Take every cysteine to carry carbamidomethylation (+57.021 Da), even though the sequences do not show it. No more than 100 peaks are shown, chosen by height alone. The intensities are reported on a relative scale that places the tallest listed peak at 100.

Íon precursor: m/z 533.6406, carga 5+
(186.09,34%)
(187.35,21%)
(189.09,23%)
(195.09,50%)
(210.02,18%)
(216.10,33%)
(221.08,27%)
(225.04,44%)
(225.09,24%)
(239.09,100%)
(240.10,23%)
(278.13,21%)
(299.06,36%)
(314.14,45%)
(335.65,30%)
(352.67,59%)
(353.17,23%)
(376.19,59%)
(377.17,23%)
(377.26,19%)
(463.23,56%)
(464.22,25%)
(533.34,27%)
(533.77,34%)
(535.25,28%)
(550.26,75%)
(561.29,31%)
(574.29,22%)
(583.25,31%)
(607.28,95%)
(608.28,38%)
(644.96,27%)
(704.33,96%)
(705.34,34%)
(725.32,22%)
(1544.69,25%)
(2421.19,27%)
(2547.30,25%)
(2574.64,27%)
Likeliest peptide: DSSRHSTSQEGQDTIHGHPGSSSGGR
Conf.: very likely, 90%
Other possibilities: none
Mods: none
Error: -0.1 ppm
Intensity explained: 50%
Protein match: Filaggrin (FLG, P20930)
Taxon: Homo sapiens
Precursor neutral mass: 2663.167 Da
Order taken from the database: D1-H5, T7-H18, S23-R26
Explained peaks:
| m/z | ion |
|---|---|
| 186.09 | int GQ |
| 189.09 | int ST |
| 195.09 | b5(3+) |
| 216.10 | int SQ |
| 335.65 | b6(2+) |
| 352.67 | y8(2+) |
| 376.19 | y4 |
| 377.17 | b7-H2O(2+) |
| 463.23 | y5 |
| 550.26 | y6 |
| 583.25 | b5 |
| 607.28 | y7 |
| 608.28 | y7+i |
| 704.33 | y8 |
| 705.34 | y8+i |

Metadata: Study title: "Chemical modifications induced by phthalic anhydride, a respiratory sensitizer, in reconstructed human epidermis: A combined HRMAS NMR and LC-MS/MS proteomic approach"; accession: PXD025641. The analysed material came from Homo sapiens. Conditions of this sample: material: reconstructed human epidermis; treatment: phthalic anhydride (13C). Digested with trypsin. The instrument was Q Exactive HF.